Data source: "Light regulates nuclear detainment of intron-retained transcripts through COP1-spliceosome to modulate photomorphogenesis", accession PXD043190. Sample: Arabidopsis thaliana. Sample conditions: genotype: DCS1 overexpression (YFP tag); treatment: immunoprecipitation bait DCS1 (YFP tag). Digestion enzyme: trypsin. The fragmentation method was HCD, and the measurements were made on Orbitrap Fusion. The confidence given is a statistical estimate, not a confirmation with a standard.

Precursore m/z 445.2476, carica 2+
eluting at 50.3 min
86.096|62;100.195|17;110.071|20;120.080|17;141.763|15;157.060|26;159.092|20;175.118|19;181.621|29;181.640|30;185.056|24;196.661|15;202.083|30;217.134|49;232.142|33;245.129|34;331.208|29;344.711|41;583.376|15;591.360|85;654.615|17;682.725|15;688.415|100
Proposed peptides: {"SNPFIVGR": 0.50, "SNPFLVGR": 0.50}
Mass alone cannot separate the I and L versions.
Observed mass: 888.481 Da
Explained peaks for the leading candidate: 86.096 imm. L/I, 120.080 imm. F, 175.118 y1+, 185.056 b2-NH3+, 202.083 b2+, 217.134 internal PF-CO, 232.142 y2+, 245.129 internal PF, 331.208 y3+, 344.711 y6++, 591.360 y5+, 688.415 y6+